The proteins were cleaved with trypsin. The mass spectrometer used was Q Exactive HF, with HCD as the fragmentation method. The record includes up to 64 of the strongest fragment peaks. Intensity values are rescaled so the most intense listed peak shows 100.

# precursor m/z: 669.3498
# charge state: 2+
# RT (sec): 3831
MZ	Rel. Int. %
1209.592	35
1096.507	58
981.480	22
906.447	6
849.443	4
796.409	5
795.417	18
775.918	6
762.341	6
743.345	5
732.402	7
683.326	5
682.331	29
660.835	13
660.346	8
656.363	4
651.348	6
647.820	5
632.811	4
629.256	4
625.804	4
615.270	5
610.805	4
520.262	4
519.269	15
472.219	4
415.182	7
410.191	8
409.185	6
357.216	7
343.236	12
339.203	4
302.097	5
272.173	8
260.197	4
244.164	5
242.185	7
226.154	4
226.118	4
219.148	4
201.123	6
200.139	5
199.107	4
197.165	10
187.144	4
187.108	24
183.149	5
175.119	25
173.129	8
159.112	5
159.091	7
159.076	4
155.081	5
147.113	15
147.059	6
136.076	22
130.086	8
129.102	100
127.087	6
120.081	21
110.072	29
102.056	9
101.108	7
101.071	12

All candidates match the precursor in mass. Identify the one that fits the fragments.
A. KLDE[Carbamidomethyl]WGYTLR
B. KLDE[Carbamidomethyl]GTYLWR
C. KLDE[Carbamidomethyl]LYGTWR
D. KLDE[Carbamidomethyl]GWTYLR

Choice C (KLDE[Carbamidomethyl]LYGTWR). Matched b and y ions stand at 7 for A, 7 for B, 10 for C and 7 for D.

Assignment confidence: high
Assigned peaks:
mz,ion
175.119,y1
519.269,y4
682.331,y5
795.417,y6
981.480,y7
1096.507,y8
1209.592,y9
242.185,b2
357.216,b3
656.363,b5
339.203,b3-H2O
101.108,a1
660.346,precursor-H2O²⁺
660.835,precursor-NH3²⁺
415.182,internal LDE[Carbamidomethyl]
136.076,imm Y
159.091,imm W